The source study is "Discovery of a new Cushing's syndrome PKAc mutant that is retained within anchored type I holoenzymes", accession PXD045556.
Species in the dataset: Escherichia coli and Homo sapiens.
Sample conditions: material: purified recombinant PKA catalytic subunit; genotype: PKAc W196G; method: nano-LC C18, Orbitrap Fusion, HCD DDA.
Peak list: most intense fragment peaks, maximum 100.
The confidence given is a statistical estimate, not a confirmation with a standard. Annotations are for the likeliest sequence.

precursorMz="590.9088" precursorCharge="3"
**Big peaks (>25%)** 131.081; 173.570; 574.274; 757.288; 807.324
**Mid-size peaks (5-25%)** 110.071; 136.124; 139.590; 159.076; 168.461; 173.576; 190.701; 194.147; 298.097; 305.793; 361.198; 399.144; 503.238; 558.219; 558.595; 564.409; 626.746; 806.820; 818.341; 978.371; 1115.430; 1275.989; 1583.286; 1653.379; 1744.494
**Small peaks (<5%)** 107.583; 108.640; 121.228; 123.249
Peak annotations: 503.238 y4, 574.274 y5, 818.341 y7, 978.371 y8, 1115.430 y9, 558.219 y9++, 626.746 y10++, 757.288 y12++, 806.820 y13++, 159.076 b2, 131.081 a2, 298.097 internal-C(cam)H, 399.144 internal-TC(cam)H, 110.071 imm(H), 807.324 y13++ 13C
Putative peptide: SAVTC(cam)HHC(cam)EDAPC(cam)AR, probability 99%
PTMs: carbamidomethylation on C5, carbamidomethylation on C8 and carbamidomethylation on C13 | Precursor error: +0.8 ppm | Explained intensity: 56% | Bonds covered: 8 of 14 | Order not shown by the fragments: S1-A2, T4-C5, E9-D10, P12-R15